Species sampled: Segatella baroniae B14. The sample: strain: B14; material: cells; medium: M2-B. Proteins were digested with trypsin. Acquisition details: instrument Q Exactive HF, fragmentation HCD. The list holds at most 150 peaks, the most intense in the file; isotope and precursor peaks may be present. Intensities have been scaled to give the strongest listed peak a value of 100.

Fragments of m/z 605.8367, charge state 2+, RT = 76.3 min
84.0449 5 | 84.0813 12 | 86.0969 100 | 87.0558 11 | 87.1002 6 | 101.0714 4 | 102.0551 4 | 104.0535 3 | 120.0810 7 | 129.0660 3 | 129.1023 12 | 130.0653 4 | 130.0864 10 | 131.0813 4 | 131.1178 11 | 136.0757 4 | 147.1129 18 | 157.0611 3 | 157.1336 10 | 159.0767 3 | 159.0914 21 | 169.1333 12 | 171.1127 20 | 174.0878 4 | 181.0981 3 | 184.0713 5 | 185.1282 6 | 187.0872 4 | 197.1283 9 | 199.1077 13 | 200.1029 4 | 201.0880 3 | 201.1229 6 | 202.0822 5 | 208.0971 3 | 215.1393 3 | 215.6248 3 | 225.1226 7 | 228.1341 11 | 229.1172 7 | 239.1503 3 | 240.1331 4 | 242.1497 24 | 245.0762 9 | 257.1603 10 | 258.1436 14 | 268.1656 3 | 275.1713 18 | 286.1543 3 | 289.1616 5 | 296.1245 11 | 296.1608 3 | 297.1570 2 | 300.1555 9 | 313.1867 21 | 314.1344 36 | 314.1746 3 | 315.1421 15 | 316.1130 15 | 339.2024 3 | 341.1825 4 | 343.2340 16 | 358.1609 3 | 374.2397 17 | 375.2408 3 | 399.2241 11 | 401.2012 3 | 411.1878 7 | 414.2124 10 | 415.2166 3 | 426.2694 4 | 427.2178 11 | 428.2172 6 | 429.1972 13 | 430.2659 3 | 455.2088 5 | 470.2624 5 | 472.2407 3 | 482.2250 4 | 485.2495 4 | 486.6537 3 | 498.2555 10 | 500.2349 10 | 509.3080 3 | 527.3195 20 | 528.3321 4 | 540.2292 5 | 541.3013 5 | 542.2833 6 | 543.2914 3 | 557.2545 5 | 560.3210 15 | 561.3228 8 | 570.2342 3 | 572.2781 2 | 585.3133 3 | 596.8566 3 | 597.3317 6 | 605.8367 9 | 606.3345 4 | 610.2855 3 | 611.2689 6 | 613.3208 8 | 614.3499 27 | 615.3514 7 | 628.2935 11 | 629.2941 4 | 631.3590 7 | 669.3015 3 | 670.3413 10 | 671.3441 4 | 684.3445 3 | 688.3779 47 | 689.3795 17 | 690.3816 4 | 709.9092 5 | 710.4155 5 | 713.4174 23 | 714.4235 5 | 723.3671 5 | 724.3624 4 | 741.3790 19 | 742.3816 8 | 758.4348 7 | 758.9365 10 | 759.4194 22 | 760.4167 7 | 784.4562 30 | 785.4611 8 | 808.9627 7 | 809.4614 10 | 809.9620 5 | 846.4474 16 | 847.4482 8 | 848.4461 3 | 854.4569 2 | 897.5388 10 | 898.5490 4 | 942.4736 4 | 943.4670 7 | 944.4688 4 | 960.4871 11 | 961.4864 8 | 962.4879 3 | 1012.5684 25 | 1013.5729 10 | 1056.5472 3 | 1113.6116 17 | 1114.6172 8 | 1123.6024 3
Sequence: PTDLAVSPSPVK
Chance of being right: 99%
Other possibilities: -
Modified residues: none | Theoretical neutral mass: 1209.6605 Da | Error: -1.4 ppm | Matched intensity: 41% | Bond coverage: 10 of 11 | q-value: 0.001 | Protein: Putative polygalacturonase (PBR_0366, D8DY17) | Position in protein: 298-309 | Taxon: Segatella baroniae | Specificity: one end was not made by the enzyme | Order taken from the database: P10-V11
Fragment assignments:
ion	m/z
imm. K-NH3	84.0813
imm. L/I	86.0969
imm. L/I iso1	87.1002
y_1-H2O	129.1023
y_1-NH3	130.0864
y_1	147.1129
a_2	171.1127
b_2-H2O	181.0981
b_2	199.1077
int. AVS-H2O	240.1331
int. AVS	258.1436
b_3-H2O	296.1245
int. DLA	300.1555
b_3	314.1344
y_3	343.2340
a_4	399.2241
int. TDLA	401.2012
b_4	427.2178
b_4 iso1	428.2172
y_4	430.2659
a_5	470.2624
b_5	498.2555
y_5-H2O	509.3080
y_5	527.3195
prec(2+)	605.8367
prec(2+) iso1	606.3345
y_6	614.3499
y_6 iso1	615.3514
y_7	713.4174
y_7 iso1	714.4235
y_8	784.4562
y_8 iso1	785.4611
y_9	897.5388
y_9 iso1	898.5490
y_10	1012.5684
y_10 iso1	1013.5729
y_11	1113.6116
y_11 iso1	1114.6172